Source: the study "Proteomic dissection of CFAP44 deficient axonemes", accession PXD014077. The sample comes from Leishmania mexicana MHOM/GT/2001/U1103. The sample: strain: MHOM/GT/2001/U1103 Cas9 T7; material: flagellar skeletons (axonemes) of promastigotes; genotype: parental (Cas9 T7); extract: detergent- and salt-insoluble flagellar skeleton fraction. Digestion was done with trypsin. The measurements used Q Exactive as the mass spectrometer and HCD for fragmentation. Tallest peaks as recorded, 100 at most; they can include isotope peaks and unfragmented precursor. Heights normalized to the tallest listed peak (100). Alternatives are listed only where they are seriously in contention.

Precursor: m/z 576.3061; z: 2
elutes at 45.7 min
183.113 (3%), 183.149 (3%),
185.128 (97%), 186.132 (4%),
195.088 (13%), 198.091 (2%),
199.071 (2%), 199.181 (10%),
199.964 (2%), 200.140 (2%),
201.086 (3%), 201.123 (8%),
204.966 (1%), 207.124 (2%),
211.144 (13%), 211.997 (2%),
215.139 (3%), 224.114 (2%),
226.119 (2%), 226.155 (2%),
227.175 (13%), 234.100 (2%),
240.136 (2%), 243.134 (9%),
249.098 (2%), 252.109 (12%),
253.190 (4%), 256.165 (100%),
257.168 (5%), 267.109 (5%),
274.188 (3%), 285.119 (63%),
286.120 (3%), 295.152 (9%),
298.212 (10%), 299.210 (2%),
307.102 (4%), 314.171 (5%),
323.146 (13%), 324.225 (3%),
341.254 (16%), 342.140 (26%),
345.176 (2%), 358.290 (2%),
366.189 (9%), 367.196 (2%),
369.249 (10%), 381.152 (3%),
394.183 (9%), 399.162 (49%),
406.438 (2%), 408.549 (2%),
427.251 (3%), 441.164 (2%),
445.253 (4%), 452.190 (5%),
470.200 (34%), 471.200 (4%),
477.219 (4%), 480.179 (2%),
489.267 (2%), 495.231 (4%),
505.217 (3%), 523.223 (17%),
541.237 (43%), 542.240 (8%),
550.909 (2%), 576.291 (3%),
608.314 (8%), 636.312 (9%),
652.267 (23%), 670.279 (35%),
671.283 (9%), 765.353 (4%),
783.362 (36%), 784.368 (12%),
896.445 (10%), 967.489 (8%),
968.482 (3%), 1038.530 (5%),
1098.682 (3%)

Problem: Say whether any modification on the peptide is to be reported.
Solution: No.

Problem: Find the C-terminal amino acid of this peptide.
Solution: That is glutamate (E).

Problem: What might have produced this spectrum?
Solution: {"IAALLEAAGGHE": "99%"}

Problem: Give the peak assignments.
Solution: 185.128: b2; 186.132: b2 iso1; 195.088: internal GH; 199.181: internal LL-CO; 201.086: internal EA; 215.139: internal LE-CO; 227.175: internal LL; 243.134: internal LE; 252.109: internal GGH; 256.165: b3; 257.168: b3 iso1; 267.109: y2-H2O; 285.119: y2; 286.120: y2 iso1; 298.212: internal ALL; 314.171: internal LEA; 323.146: internal AGGH; 341.254: a4; 342.140: y3; 369.249: b4; 381.152: y4-H2O; 399.162: y4; 452.190: y5-H2O; 470.200: y5; 471.200: y5 iso1; 523.223: y6-H2O; 541.237: y6; 542.240: y6 iso1; 652.267: y7-H2O; 670.279: y7; 671.283: y7 iso1; 765.353: y8-H2O; 783.362: y8; 784.368: y8 iso1; 896.445: y9; 967.489: y10; 1038.530: y11

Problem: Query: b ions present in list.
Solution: b2, b3 and b4.

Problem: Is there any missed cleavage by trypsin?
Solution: Zero.

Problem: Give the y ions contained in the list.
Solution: y2, y3, y4, y5, y6, y7, y8, y9, y10 and y11.

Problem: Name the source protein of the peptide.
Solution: Uncharacterized protein (LMXM_11_0690, E9ANL4), residues 215 to 226.